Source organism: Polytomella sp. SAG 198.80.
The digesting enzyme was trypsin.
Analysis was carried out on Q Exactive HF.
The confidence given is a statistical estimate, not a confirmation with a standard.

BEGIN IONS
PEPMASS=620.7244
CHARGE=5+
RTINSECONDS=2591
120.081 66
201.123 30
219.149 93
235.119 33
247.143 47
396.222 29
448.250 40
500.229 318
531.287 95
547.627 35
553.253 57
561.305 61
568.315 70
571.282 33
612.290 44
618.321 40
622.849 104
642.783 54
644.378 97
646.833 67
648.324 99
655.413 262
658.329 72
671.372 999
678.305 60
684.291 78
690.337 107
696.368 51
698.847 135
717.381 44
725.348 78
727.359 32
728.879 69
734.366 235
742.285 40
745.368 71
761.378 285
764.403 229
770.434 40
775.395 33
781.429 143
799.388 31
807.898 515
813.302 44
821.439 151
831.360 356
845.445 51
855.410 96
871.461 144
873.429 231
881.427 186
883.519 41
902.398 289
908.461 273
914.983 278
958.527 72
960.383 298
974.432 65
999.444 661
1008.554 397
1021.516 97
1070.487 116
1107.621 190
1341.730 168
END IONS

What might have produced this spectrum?
IASKEESQLGDISTLADPHVVQHLIENR (confidence 99%)

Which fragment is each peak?
y4 (531.287), y14(3+) (547.627), y10(2+) (622.849), y11(2+) (671.372), b7-18 (727.359), y12(2+) (728.879), b7 (745.368), y13(2+) (764.403), y6 (781.429), b8-18 (855.410), y15(2+) (871.461), b8 (873.429), y16(2+) (914.983), y8 (1008.554), y9 (1107.621), y11 (1341.730)
Looks chimeric with: GIAPAFMC(cam)AFR (2+), giving y4 (553.253), y5 (684.291), y6 (831.360), y7 (902.398), y8 (999.444), y9 (1070.487)